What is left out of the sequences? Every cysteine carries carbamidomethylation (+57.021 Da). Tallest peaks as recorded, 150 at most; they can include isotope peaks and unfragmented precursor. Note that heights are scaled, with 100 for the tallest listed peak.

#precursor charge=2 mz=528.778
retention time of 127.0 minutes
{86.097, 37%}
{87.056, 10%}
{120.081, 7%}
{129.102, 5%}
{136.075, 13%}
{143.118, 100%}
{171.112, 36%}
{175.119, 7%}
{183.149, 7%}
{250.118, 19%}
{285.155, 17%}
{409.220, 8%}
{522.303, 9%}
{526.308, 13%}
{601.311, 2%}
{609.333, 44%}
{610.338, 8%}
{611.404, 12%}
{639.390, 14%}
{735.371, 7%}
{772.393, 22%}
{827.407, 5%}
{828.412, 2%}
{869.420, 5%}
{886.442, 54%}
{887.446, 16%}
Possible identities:
#1 AVNYSLSFR [99%]
Elemental formula: C48H73N13O14 | Calculated monoisotopic mass: 1055.5400 Da | Matched intensity: 83% | Protein: Zinc finger/thioredoxin putative domain-containing protein (PP_4819, Q88DK6) | Residues: 440-448 | Protein's organism: Pseudomonas putida | Stretches of unproven order: A1-V2
Peak identities:
- y1, 175.119
- y3, 409.220
- y4, 522.303
- y5, 609.333
- y6, 772.393
- y7, 886.442
- b2, 171.112
- b3, 285.155
- b7, 735.371
- y7-NH3, 869.420
- a2, 143.118
- imm(L/I), 86.097
- imm(N), 87.056
- imm(F), 120.081
- imm(Y), 136.075
- y5 isotope, 610.338
- y7 isotope, 887.446

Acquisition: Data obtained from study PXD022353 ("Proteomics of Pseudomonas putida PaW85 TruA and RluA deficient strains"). Origin (species): Pseudomonas putida KT2440. Conditions of this sample: strain: PaW85 (KT2440 isogenic); material: whole cells; genotype: rluA deletion; medium: M9 glucose + casamino acids; time: mid-log phase. Enzymatic digestion was performed using trypsin. Instrument: LTQ Orbitrap XL.